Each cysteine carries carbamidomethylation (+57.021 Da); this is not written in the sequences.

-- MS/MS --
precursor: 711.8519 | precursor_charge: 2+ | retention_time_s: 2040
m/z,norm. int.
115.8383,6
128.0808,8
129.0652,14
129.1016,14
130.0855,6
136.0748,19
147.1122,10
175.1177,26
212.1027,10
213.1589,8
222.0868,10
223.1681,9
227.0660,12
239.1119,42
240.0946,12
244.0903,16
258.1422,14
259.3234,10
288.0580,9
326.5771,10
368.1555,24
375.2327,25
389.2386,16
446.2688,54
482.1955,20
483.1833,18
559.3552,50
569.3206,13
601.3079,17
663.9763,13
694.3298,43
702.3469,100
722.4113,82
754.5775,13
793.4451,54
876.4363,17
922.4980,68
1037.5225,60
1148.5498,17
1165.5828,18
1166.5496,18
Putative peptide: QQQDEAYLASLR isolated at M+1 - good, 90%
Modified residues: none
Molecular formula: C60H96N18O22
Matched intensity: 70%
Cleavages seen: 9 of 11
Protein's organism: Homo sapiens
Observed mass: 1421.689 Da (M+1 peak)
Fragment ions: 136.07: immonium Y | 175.12: y1 | 239.11: b2-H2O | 240.09: b2-NH3 | 244.09: QD internal | 368.16: b3-NH3 | 375.23: y3 | 446.27: y4 | 482.20: b4-H2O | 483.18: b4-NH3 | 559.36: y5 | 702.35: precursor-H2O 2+ | 722.41: y6 | 793.45: y7 | 922.50: y8 | 1037.52: y9 | 1148.55: y10-NH3 | 1165.58: y10

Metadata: Species of origin: Homo sapiens. Cleaved with trypsin. The spectra were recorded with HCD fragmentation.